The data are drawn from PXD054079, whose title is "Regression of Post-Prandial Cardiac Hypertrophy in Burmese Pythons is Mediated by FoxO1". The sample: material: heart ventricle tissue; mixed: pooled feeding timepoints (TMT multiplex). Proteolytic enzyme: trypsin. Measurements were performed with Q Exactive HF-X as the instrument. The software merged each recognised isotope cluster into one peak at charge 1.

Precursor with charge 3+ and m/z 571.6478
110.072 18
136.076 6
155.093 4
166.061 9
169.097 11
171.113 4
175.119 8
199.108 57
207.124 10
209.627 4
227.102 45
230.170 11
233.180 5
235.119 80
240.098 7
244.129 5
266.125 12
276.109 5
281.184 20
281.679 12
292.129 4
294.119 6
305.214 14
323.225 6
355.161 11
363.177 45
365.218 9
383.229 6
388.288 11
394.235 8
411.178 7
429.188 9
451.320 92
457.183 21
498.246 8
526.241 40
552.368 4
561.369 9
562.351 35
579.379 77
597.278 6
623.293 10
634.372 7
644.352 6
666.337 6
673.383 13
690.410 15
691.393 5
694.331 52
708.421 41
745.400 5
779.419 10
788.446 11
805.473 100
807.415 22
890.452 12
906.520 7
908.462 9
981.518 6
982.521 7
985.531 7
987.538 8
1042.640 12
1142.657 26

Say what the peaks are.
{"110.07": "imm H", "136.08": "imm Y", "169.10": "internal-PA", "171.11": "internal-TP-CO", "199.11": "internal-TP", "207.12": "a2", "227.10": "internal-PE", "235.12": "b2", "266.13": "internal-HQ", "281.68": "y2-NH3++", "292.13": "internal-QY", "305.21": "intact tag", "355.16": "internal-PEQ", "363.18": "b3", "383.23": "internal-PALT", "394.24": "y4-H2O++", "429.19": "internal-HQY", "451.32": "y1", "498.25": "a4", "526.24": "b4", "561.37": "y2-H2O", "562.35": "y2-NH3", "579.38": "y2", "623.29": "b5", "666.34": "a6", "690.41": "y3-H2O", "691.39": "y3-NH3", "694.33": "b6", "708.42": "y3", "779.42": "a7", "788.45": "y4-NH3", "805.47": "y4", "807.42": "b7", "890.45": "b8-H2O", "906.52": "y5", "908.46": "b8"}

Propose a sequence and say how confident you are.
PHQYPALTPEQK(tmtpro)
Match probability: 0.99
Other possibilities: none close

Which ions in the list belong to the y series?
y1, y2, y3, y4 and y5.

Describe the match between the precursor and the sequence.
The mass error is -0.1 ppm, as the calculated m/z is 571.6479.